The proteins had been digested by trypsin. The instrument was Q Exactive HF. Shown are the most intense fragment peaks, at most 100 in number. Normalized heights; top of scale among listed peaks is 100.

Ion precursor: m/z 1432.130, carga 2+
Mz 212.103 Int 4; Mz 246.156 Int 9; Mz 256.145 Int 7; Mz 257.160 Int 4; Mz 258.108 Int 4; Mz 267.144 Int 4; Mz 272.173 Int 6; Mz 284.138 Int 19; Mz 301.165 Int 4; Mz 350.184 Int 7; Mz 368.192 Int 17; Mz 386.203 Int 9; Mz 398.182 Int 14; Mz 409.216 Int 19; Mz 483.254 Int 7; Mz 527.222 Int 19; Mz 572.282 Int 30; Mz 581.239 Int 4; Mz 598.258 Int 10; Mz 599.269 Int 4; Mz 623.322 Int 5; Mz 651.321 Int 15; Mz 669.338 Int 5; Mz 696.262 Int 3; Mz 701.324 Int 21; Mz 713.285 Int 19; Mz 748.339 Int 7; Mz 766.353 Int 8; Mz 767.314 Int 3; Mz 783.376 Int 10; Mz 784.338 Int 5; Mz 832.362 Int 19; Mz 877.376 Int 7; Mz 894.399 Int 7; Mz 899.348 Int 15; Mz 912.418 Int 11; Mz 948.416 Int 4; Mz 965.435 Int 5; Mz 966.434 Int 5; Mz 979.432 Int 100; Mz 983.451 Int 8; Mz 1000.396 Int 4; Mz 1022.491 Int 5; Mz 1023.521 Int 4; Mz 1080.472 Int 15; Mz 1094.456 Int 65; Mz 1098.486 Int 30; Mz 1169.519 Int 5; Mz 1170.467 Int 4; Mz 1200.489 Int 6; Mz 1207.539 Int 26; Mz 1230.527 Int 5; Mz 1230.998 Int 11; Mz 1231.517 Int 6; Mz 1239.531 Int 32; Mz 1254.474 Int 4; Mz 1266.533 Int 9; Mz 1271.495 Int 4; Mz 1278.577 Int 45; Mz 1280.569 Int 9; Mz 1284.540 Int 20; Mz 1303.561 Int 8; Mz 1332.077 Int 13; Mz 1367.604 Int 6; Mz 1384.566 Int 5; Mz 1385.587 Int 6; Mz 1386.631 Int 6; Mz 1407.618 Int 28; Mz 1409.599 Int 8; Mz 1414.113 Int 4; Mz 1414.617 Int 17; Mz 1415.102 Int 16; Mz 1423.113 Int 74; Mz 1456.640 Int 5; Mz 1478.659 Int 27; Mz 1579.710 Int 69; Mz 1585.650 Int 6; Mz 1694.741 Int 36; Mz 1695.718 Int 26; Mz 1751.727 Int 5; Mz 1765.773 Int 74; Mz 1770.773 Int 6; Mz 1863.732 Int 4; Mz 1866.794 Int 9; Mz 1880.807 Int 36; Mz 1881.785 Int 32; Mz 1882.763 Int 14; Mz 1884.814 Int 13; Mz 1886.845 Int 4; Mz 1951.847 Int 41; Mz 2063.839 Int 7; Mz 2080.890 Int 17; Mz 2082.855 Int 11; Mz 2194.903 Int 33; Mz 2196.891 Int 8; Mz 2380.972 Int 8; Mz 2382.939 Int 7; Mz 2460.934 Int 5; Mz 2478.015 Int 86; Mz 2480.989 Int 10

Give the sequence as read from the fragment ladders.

The precursor appears at m/z 1432.130 with charge 2+; its neutral mass is 2862.245 Da.

y-ion ladder, read starting at the C-terminus, from H2O plus a proton (19.018):
y2 246.156: +227.138 = a mass that would fit A + R, or L/I + N, or Q + V
y3 409.216: +163.060 = Y
y4 572.282: +163.066 = Y
y5 701.324: +129.042 = E
y6 832.362: +131.038 = M
y7 979.432: +147.070 = F
y8 1094.456: +115.024 = D
y9 1207.539: +113.083 = L/I
y10 1278.577: +71.038 = A
y11 1407.618: +129.041 = E
y12 1478.659: +71.041 = A
y13 1579.710: +101.051 = T
y14 1694.741: +115.031 = D
y15 1765.773: +71.032 = A
y16 1880.807: +115.034 = D
y17 1951.847: +71.040 = A
y18 2080.890: +129.043 = E
Taking the last y ion from MH+ leaves 782.36 = an open gap

b ladder, starting at 1.007 for a proton, read from the N-terminus:
b? 258.108: +257.101 = a mass that would fit A + W, or C(+57.02) + P, or E + Q
b? 386.203: +128.095 = K
b? 483.254: +97.051 = P
b? 669.338: +186.084 = W
b? 783.376: +114.038 = N
b? 912.418: +129.042 = E
b? 983.451: +71.033 = A
b? 1098.486: +115.035 = D
b? 1169.519: +71.033 = A
b? 1284.540: +115.021 = D
b? 1385.587: +101.047 = T
b? 1456.640: +71.053 = A
b? 1884.814: +428.174 = an open gap

So far the sequence reads <257.101>KPWNEADADTAEALDFMEYY<227.138>, with masses in place of the unread parts. L stands for leucine or isoleucine, which have the same mass.

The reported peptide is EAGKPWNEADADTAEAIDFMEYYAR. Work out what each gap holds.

- EAG: calculated 257.101, observed 257.101
- AR: calculated 227.138, observed 227.138
Total: 2862.244 Da calculated, 2862.245 Da from the precursor.

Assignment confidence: 0.99
Assignments: 246.156 = y(2)+, 256.145 = internal PW-CO, 257.160 = internal AGK, 258.108 = b(3)+, 284.138 = internal PW, 368.192 = b(4)-H2O+, 386.203 = b(4)+, 398.182 = internal PWN, 409.216 = y(3)+, 483.254 = b(5)+, 527.222 = internal PWNE, 572.282 = y(4)+, 598.258 = internal PWNEA, 651.321 = b(6)-H2O+, 669.338 = b(6)+, 701.324 = y(5)+, 713.285 = internal PWNEAD, 766.353 = b(7)-NH3+, 783.376 = b(7)+, 784.338 = b(15)-H2O++, 832.362 = y(6)+, 894.399 = b(8)-H2O+, 912.418 = b(8)+, 965.435 = b(9)-H2O+, 966.434 = b(9)-NH3+, 979.432 = y(7)+, 983.451 = b(9)+, 1080.472 = b(10)-H2O+, 1094.456 = y(8)+, 1098.486 = b(10)+, 1169.519 = b(11)+, 1207.539 = y(9)+, 1230.527 = y(21)-H2O++, 1230.998 = y(21)-NH3++, 1239.531 = y(21)++, 1266.533 = b(12)-H2O+, 1278.577 = y(10)+, 1284.540 = b(12)+, 1303.561 = y(22)++, 1332.077 = y(23)++, 1367.604 = y(24)++, 1385.587 = b(13)+, 1407.618 = y(11)+, 1423.113 = precursor-H2O++, 1456.640 = b(14)+, 1478.659 = y(12)+, 1579.710 = y(13)+, 1585.650 = b(15)+, 1694.741 = y(14)+, 1765.773 = y(15)+, 1866.794 = b(18)-H2O+, 1880.807 = y(16)+, 1884.814 = b(18)+, 1951.847 = y(17)+, 2063.839 = y(18)-NH3+, 2080.890 = y(18)+, 2194.903 = y(19)+, 2380.972 = y(20)+, 2478.015 = y(21)+